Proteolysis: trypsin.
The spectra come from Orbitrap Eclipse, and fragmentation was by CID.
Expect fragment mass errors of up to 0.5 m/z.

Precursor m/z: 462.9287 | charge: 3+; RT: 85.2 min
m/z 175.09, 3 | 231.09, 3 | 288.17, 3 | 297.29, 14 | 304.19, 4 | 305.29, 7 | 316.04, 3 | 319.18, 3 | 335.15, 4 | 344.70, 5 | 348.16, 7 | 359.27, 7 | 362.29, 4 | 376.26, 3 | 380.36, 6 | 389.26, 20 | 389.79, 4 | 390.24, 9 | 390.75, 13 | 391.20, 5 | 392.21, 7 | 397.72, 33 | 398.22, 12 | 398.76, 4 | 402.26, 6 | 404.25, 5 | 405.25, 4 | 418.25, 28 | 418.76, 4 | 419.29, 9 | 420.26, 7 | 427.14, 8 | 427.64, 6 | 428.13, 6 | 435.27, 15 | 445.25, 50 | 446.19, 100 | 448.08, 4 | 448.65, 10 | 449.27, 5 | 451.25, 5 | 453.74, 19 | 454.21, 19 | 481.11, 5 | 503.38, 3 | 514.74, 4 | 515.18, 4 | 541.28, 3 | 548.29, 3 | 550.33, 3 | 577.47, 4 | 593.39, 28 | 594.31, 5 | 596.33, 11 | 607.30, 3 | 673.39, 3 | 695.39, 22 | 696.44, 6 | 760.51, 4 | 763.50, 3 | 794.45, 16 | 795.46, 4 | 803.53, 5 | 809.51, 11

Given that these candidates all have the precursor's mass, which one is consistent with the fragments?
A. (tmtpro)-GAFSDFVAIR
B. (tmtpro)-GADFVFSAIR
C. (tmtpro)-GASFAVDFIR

B, namely (tmtpro)-GADFVFSAIR.

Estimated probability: 99%
Fragment assignments:
175.09 → y1
288.17 → y2
359.27 → y3
446.19 → y4
593.39 → y5
297.29 → y5(2+)
362.29 → b1
548.29 → b3
695.39 → b4
794.45 → b5
397.72 → b5(2+)
550.33 → b8(2+)
594.31 → y5 iso1
696.44 → b4 iso1
795.46 → b5 iso1